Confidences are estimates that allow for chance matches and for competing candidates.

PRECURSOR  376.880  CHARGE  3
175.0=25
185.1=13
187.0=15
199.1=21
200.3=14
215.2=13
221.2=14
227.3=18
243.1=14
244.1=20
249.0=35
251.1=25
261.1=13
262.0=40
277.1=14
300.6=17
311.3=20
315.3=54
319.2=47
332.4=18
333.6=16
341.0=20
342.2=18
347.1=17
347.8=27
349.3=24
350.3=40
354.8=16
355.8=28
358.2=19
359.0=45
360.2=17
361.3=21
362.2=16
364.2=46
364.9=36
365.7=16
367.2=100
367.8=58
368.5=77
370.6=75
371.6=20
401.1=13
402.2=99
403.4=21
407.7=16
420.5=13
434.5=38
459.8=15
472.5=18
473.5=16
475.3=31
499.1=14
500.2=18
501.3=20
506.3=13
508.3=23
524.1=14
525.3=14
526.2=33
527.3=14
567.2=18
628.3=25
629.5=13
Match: EEQLQQILK (prob. 35%) / IKGDVDVSAPK (prob. 10%) / something else (prob. 55%)
More than one peptide fits the precursor and some of the fragments.
Measured neutral mass: 1127.618 Da
Peak annotations (first sequence):
175.0=25 (?)
185.1=13 (?)
187.0=15 (?)
199.1=21 (?)
200.3=14 (?)
215.2=13 (?)
221.2=14 (?)
227.3=18 (?)
243.1=14 (?)
244.1=20 (?)
249.0=35 (?)
251.1=25 (?)
261.1=13 (?)
262.0=40 (?)
277.1=14 (?)
300.6=17 (?)
311.3=20 (?)
315.3=54 (y5 2+)
319.2=47 (?)
332.4=18 (?)
333.6=16 (?)
341.0=20 (?)
342.2=18 (?)
347.1=17 (?)
347.8=27 (?)
349.3=24 (?)
350.3=40 (?)
354.8=16 (?)
355.8=28 (?)
358.2=19 (?)
359.0=45 (a3)
360.2=17 (?)
361.3=21 (?)
362.2=16 (?)
364.2=46 (?)
364.9=36 (?)
365.7=16 (?)
367.2=100 (?)
367.8=58 (?)
368.5=77 (?)
370.6=75 (?)
371.6=20 (?)
401.1=13 (?)
402.2=99 (?)
403.4=21 (?)
407.7=16 (?)
420.5=13 (?)
434.5=38 (?)
459.8=15 (?)
472.5=18 (?)
473.5=16 (?)
475.3=31 (?)
499.1=14 (?)
500.2=18 (b4 or y8 2+)
501.3=20 (y4)
506.3=13 (?)
508.3=23 (?)
524.1=14 (?)
525.3=14 (?)
526.2=33 (?)
527.3=14 (?)
567.2=18 (?)
628.3=25 (b5)
629.5=13 (?)

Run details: The sample is from Homo sapiens. The sample: strain: HUVEC; material: cells. Cleaved with trypsin. The fragmentation method was CID, and the measurements were made on LTQ Orbitrap Elite. MS2 resolution: low (0.5 m/z tolerance).